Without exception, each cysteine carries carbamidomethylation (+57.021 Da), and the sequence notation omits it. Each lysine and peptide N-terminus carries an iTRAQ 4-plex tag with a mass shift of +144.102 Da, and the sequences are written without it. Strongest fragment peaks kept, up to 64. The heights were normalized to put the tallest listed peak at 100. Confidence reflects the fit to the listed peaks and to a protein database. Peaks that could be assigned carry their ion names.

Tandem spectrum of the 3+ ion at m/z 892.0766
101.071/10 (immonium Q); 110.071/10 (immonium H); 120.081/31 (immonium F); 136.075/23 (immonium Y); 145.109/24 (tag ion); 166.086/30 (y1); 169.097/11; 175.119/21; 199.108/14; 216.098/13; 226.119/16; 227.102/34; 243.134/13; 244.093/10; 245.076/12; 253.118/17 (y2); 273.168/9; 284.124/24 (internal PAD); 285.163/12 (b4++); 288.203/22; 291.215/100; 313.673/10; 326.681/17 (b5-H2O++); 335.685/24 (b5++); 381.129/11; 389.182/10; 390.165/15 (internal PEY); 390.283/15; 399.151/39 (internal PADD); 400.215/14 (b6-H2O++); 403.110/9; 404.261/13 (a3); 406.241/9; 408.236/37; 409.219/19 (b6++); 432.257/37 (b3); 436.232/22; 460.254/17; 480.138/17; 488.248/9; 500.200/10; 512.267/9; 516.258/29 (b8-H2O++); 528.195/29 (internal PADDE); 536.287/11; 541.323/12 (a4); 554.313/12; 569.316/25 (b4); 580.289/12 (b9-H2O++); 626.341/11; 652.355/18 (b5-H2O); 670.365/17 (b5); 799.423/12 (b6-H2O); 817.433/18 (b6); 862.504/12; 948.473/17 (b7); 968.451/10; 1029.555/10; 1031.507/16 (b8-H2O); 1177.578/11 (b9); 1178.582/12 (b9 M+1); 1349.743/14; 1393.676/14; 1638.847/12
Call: SSIHTFMTQPEYPADDELSQSF
Reliability: 0.90
PTMs: only the fixed ones | Molecular formula: C115[13C]3H172N27[15N]O41S | Intensity explained: 51% | Bond coverage: 8 of 21 | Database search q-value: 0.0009 | Observed mass: 2673.208 Da

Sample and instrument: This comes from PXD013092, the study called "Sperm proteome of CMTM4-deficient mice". Species of origin: Mus musculus. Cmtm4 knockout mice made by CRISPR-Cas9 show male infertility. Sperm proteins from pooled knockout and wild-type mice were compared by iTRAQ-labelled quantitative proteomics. The sample: material: sperm; itraq mix: Cmtm4 knockout and wild type. Proteins were proteolysed with trypsin. Note that the instrument was Q Exactive.